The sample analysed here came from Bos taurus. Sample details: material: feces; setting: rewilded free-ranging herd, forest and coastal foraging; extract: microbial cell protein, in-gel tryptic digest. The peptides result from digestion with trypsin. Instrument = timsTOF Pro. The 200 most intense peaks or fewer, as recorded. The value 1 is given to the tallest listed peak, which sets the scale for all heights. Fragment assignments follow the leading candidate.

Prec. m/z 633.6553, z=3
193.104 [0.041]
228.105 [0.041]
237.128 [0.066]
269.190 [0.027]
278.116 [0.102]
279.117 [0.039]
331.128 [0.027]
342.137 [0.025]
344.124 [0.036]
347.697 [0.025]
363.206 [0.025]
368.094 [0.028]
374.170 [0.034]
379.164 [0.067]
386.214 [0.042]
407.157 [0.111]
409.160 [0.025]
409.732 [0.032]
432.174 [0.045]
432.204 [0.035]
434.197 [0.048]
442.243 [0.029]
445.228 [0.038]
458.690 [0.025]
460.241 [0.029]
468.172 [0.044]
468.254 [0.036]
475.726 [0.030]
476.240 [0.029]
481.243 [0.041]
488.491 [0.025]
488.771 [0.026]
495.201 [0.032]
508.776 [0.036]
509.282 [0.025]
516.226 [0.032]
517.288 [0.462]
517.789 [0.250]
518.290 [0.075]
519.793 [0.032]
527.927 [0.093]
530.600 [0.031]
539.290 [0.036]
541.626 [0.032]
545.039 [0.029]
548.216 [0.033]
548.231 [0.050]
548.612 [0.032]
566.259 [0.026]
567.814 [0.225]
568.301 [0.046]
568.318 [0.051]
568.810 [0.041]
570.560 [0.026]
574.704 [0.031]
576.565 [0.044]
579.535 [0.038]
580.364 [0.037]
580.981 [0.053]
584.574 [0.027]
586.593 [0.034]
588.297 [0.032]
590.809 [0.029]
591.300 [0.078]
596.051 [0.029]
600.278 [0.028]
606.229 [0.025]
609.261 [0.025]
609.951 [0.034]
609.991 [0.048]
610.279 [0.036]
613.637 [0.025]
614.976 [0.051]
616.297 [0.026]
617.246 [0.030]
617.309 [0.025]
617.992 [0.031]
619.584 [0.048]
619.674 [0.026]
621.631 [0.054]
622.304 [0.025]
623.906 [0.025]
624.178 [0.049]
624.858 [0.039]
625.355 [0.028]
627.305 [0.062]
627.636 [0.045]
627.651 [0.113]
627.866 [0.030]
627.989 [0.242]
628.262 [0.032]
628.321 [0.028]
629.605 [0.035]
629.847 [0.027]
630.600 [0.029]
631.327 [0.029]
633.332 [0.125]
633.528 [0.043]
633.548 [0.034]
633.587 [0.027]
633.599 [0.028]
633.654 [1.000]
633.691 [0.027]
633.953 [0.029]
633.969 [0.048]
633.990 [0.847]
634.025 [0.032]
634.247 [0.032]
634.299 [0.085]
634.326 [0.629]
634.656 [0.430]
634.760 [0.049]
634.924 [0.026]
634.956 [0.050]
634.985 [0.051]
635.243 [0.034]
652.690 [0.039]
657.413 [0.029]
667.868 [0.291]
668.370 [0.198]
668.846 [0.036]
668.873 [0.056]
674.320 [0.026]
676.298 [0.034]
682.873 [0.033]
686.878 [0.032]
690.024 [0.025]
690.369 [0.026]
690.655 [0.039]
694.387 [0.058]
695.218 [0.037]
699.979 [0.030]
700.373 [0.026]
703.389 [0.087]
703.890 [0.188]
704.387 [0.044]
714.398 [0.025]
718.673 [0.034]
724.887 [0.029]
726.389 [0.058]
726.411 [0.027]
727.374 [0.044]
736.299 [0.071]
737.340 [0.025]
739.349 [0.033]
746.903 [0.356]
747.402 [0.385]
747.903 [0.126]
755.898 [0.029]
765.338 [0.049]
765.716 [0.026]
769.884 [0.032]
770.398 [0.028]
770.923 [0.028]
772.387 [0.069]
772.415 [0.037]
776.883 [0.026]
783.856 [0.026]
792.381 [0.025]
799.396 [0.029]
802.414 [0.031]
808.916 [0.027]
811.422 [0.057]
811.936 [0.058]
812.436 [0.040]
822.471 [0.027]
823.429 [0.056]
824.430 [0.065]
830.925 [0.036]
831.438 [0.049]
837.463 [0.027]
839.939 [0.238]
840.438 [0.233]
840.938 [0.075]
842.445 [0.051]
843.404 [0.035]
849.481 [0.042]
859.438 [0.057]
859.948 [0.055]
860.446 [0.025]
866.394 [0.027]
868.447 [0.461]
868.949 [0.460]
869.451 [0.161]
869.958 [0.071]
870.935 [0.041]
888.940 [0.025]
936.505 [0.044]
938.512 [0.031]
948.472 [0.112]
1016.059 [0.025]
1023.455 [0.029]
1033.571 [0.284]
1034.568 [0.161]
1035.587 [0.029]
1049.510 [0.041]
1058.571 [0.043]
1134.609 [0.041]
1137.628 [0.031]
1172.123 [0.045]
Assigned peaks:
- y5, 694.387
- y5++, 347.697
- y6 +E, 823.429
- y7 +L, 936.505
- y8 +P, 1033.571
- y8++, 517.288
- y9 +T, 1134.609
- y9++, 567.814
- y11++ +SI, 667.868
- y12++ +A, 703.389
- y13++ +S, 746.903
- y14++ +E, 811.422
- y15++ +G, 839.939
- y16++ +G, 868.447
- b3 +YGG, 278.116
- b4 +E, 407.157
- b8, 765.338
- b9 +T, 866.394
- y7-NH3++, 460.241
- y8-NH3++, 508.776
- y14-H2O++, 802.414
- y15-H2O++, 830.925
- y15-NH3++, 831.438
- y16-H2O++, 859.438
- a4, 379.164
- p-H2O+++, 627.651
- p-NH3+++, 627.989
- p+++, 633.654
- int(PLEDL), 568.301
- b3 isotope, 279.117
- y8-NH3++ isotope, 509.282
- y8++ isotope, 517.789
- y8++ 2nd isotope, 518.290
- y9++ isotope, 568.318
- p-NH3+++ isotope, 628.321
- y11++ isotope, 668.370
- y11++ 2nd isotope, 668.873
- y13++ isotope, 747.402
- y13++ 2nd isotope, 747.903
- y15++ isotope, 840.438
- y15++ 2nd isotope, 840.938
- y16++ isotope, 868.949
- y16++ 2nd isotope, 869.451
- y16++ 3rd isotope, 869.958
- y8 isotope, 1034.568
Peptide matches: {"YGGESASITPLEDLYKR": "99%"}
PTMs: none | Theoretical neutral mass: 1897.9422 Da | Precursor mass error: +1.0 ppm | Matched intensity: 48% | Bonds covered: 11 of 16 | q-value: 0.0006 | Protein match: Rab GDP dissociation inhibitor beta (GDI2, P50397) | Protein positions: 39-55 | Taxon: Bos taurus | Measured neutral mass: 1897.944 Da | Stretches of unproven order: S7-I8, D13-R17